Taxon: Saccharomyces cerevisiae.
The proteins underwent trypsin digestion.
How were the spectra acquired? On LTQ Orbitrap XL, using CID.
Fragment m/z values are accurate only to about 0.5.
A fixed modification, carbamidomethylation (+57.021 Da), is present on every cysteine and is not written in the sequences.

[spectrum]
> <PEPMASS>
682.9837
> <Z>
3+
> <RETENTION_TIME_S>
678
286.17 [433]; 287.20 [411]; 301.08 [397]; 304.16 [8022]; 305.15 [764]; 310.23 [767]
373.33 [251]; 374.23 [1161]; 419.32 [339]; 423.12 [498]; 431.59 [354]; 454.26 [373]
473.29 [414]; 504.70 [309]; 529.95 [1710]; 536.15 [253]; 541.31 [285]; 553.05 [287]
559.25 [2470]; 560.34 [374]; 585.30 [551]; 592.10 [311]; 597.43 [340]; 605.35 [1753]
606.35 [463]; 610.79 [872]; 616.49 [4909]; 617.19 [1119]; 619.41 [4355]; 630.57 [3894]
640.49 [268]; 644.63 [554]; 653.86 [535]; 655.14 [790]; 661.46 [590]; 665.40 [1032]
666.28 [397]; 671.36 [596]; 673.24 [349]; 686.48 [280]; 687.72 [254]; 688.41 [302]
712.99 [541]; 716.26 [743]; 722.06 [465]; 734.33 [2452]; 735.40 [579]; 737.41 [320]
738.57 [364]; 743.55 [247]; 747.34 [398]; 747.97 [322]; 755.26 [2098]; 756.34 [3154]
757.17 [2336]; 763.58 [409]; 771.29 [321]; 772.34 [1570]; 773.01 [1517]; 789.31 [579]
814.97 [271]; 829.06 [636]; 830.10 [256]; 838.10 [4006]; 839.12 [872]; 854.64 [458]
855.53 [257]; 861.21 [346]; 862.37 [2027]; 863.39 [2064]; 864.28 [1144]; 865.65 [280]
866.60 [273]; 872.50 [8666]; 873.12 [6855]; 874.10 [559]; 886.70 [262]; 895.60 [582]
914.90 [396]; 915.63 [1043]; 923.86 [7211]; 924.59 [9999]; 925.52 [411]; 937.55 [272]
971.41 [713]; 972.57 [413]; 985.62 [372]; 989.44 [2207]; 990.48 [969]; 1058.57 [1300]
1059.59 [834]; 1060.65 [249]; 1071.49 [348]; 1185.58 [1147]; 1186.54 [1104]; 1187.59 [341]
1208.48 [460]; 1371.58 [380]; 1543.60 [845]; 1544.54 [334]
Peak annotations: 304.16 = y2 +ER, 419.32 = y3 +D, 605.35 = y5 +GE, 734.33 = y6 +E, 862.37 = y7 +K, 1058.57 = y9 +PV, 529.95 = y9^2, 756.34 = y13^2, 838.10 = y14^2 +Y, 559.25 = y14^3, 895.60 = y15^2 +D, 923.86 = y16^2 +G, 616.49 = y16^3, 373.33 = b4, 673.24 = b6 +YH, 989.44 = b9 +STQ, 1185.58 = b11 +PV, 722.06 = b13^2 +KE, 814.97 = b15^2 +GE, 872.50 = b16^2 +D, 286.17 = y2-18, 863.39 = b16-18^2, 606.35 = y5 13C, 735.40 = y6 13C, 990.48 = b9 13C, 1059.59 = y9 13C
Best candidate: SIGDYHSTQPVKEGEDER, 0.99
Monoisotopic mass: 2045.9290 Da
Matched intensity: 47%
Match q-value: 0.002
Order not fixed by the main ion series: S1-I2, S7-Q9, P10-V11, G14-E15, E17-R18